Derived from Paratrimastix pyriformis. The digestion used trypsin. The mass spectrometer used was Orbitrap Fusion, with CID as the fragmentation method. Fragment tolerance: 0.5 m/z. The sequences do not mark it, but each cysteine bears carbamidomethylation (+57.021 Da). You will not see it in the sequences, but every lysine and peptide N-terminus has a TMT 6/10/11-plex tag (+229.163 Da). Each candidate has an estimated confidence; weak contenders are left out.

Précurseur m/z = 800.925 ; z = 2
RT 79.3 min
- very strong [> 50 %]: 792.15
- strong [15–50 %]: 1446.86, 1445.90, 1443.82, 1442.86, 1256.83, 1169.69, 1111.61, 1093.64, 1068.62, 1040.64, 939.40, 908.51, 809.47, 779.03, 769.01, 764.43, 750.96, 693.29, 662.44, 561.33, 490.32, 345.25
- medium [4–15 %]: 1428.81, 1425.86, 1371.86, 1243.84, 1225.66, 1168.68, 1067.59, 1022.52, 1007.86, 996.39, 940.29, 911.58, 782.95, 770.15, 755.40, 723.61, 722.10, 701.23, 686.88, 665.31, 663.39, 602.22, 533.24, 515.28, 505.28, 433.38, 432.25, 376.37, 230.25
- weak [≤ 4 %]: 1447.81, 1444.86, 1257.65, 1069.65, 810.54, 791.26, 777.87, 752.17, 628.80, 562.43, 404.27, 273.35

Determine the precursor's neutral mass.
1599.835 Da, obtained as 2 × (m/z − 1.00728).

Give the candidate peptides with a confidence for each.
DSTCVFTAGGK, very strong, 99%

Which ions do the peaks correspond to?
376.37: y1+ | 433.38: y2+ | 490.32: y3+ | 561.33: y4+ | 662.44: y5+ | 809.47: y6+ | 908.51: y7+ | 1068.62: y8+ | 1169.69: y9+ | 1256.83: y10+ | 628.80: y10++ | 345.25: b1+ | 432.25: b2+ | 533.24: b3+ | 693.29: b4+ | 939.40: b6+ | 1040.64: b7+ | 1111.61: b8+ | 1168.68: b9+ | 1225.66: b10+ | 515.28: b3-H2O+ | 1022.52: b7-H2O+ | 1093.64: b8-H2O+ | 404.27: a2+ | 505.28: a3+ | 665.31: a4+ | 764.43: a5+ | 792.15: prec-H2O++ | 562.43: y4+ isotope | 663.39: y5+ isotope | 810.54: y6+ isotope | 940.29: b6+ isotope | 1069.65: y8+ isotope | 1257.65: y10+ isotope

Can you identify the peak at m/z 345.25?
You are looking at b1+ at m/z 345.25, which corresponds to the first residue (D), charge 1+.

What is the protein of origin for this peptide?
Autophagy-related protein 27 (PAPYR_4120, A0ABQ8UKJ7), residues 17 to 27.